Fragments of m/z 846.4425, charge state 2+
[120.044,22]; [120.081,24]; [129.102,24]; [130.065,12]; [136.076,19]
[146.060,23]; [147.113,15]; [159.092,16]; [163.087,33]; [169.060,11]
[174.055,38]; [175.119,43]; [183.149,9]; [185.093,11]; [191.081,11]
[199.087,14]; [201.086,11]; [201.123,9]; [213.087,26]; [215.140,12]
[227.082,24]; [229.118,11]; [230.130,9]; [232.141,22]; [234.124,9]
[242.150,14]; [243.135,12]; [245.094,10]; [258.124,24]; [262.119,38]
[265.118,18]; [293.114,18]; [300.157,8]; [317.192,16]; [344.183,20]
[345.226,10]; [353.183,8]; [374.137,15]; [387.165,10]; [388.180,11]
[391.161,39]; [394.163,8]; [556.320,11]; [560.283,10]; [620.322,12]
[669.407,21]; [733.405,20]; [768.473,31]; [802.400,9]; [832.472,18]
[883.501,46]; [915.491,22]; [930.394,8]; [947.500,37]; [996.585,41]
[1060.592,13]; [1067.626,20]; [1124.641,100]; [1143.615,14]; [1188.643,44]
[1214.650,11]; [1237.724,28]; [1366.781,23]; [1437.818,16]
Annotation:
1124.641 → y11-CH4SO
883.501 → y8-CH4SO
1188.643 → y11
175.119 → y1
996.585 → y9-CH4SO
391.161 → b3
262.119 → b2
947.500 → y8
163.087 → a1
768.473 → y7-CH4SO
1237.724 → y12-CH4SO
232.141 → y2
669.407 → y6-CH4SO
1067.626 → y10-CH4SO
733.405 → y6
832.472 → y7
159.092 → immonium W
1437.818 → y14-CH4SO
242.150 → LGA internal
1060.592 → y9
620.322 → y5
556.320 → y5-CH4SO
345.226 → y3
234.124 → a2
300.157 → ELG internal
Potential peptides: {"W(+3.99)AELGALDVLQM(+15.99)LGR": "90%"}
Modifications: oxidation to kynurenine on W1 and oxidation on M12
Elemental formula: C74H122N20O23S
Monoisotopic mass: 1690.8712 Da
Precursor error: -0.5 ppm
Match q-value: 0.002
Measured neutral mass: 1690.870 Da

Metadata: Species listed for the study: Spodoptera frugiperda and Trichoplusia ni. The sample: strain: Sf21; material: cells; extract: tryptic peptides, high pH reversed-phase prefractionated; method: MaxQuant Andromeda peak list, HCD FTMS. The protease here was trypsin. Multiply charged fragments may be listed at their singly charged m/z, since the data were charge-deconvoluted.